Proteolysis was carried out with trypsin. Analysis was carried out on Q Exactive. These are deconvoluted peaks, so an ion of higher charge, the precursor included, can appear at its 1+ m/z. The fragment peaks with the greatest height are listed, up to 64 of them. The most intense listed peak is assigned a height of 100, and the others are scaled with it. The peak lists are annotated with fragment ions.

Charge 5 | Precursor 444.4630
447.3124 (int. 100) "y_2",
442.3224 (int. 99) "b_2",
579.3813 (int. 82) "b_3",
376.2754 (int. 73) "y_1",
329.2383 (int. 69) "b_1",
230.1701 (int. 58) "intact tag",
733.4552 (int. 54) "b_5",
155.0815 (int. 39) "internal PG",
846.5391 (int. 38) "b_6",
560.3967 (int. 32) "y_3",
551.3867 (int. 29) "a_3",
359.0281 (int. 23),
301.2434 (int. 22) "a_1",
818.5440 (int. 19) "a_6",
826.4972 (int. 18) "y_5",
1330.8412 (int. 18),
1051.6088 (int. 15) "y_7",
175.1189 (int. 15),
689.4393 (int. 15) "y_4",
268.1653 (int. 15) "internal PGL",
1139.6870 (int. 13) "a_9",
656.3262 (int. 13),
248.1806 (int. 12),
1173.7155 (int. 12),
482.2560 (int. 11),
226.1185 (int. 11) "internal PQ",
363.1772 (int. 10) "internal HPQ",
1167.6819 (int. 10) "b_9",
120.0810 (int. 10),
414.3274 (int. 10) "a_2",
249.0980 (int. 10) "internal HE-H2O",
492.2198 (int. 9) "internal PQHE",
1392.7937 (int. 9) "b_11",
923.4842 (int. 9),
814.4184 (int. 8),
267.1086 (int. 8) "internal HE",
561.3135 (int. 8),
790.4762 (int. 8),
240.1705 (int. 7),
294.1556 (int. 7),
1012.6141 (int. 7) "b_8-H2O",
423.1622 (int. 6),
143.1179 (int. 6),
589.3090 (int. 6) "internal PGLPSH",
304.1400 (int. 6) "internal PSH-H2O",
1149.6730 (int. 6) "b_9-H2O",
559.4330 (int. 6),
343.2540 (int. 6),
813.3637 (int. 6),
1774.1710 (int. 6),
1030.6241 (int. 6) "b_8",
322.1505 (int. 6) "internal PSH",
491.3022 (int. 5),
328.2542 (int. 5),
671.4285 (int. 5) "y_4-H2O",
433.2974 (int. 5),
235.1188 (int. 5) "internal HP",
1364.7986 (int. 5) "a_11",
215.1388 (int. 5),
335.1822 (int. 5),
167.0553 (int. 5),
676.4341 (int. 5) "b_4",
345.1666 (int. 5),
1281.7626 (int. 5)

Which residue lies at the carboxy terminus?
K, that is, lysine.

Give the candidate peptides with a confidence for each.
(tmt)-VLHPGLPSHPQHELAK(tmt) (firm, 99%)

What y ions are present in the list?
y1, y2, y3, y4, y5 and y7.

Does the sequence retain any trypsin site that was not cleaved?
None.

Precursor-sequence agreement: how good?
-0.1 ppm, based on a calculated m/z of 444.4630.